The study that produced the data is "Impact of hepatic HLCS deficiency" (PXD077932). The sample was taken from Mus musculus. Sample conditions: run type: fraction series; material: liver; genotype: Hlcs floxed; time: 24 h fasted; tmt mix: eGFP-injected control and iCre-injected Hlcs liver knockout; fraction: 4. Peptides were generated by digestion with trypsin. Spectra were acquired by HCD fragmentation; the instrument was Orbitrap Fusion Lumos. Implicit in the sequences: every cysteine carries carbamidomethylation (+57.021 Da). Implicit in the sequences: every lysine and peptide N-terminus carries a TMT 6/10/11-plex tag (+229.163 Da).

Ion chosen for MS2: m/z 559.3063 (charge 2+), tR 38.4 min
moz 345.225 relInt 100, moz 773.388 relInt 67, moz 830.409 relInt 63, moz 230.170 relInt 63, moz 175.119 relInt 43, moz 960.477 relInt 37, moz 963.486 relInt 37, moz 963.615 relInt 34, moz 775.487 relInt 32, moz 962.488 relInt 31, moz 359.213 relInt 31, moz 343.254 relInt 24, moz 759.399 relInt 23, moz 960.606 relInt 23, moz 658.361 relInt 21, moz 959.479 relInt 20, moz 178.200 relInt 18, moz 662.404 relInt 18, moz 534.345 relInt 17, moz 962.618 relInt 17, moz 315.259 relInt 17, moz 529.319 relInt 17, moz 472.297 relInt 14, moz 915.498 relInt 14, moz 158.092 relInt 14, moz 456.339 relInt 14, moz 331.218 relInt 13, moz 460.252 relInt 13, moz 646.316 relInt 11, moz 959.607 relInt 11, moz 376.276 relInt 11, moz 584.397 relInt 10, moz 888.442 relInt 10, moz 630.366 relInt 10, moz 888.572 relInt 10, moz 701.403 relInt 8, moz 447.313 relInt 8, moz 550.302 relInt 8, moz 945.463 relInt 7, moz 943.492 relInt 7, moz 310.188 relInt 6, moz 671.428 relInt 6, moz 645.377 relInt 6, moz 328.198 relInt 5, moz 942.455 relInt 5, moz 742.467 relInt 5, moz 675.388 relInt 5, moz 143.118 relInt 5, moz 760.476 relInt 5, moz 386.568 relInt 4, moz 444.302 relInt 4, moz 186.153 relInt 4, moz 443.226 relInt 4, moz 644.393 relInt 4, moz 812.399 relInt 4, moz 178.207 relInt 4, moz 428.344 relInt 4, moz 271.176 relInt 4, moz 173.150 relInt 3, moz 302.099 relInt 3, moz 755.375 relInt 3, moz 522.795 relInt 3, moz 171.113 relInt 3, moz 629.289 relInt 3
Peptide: ELGEDGLR (99%)
Modifications: only the fixed ones
Theoretical neutral mass: 1116.5978 Da
Cleavages seen: 7 of 7
Annotated peaks: 143.118 (internal LG-CO); 158.092 (y1-NH3); 171.113 (internal LG); 175.119 (y1); 230.170 (tag ion); 271.176 (y2-NH3); 302.099 (internal GED); 328.198 (y3-NH3); 331.218 (a1); 345.225 (y3); 359.213 (b1); 443.226 (y4-NH3); 444.302 (a2); 460.252 (y4); 472.297 (b2); 529.319 (b3); 550.302 (prec-H2O++); 629.289 (y6-NH3); 630.366 (a4); 646.316 (y6); 658.361 (b4); 755.375 (b5-H2O); 759.399 (y7); 773.388 (b5); 812.399 (b6-H2O); 830.409 (b6); 915.498 (a7); 943.492 (b7)